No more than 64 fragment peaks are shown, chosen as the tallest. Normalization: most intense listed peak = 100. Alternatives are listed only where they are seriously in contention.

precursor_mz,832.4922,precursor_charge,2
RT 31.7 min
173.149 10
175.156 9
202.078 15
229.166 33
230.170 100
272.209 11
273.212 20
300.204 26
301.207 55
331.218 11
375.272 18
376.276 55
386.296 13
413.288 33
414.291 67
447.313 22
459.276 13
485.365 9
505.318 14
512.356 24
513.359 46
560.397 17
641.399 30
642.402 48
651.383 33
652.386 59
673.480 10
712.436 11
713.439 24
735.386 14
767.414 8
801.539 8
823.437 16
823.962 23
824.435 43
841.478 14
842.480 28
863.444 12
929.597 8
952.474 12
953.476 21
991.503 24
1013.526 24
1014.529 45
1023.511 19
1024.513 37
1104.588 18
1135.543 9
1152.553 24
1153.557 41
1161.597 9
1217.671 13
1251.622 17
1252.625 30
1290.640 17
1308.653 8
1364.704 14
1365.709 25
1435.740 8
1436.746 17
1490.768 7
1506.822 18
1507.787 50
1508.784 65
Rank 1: [+229.1629]-TQFEQQIIAK[+229.1629]
Match confidence: very likely
Other contenders: none
Molecular formula: C70[13C]8H128N16[15N]2O21; Monoisotopic mass: 1662.9711 Da; Intensity explained: 21%; Stretches of unproven order: F3-E4
Peaks accounted for: 230.170 [tag ion]; 331.218 [b1]; 376.276 [y1]; 447.313 [y2]; 459.276 [b2]; 560.397 [y3]; 673.480 [y4]; 735.386 [b4]; 801.539 [y5]; 863.444 [b5]; 929.597 [y6]; 991.503 [b6]; 1104.588 [b7]; 1217.671 [b8]

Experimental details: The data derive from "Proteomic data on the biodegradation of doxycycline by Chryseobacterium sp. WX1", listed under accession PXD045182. Species: Chryseobacterium sp. P567. The digesting enzyme was trypsin. Recorded with HCD fragmentation (instrument: Orbitrap Exploris 480).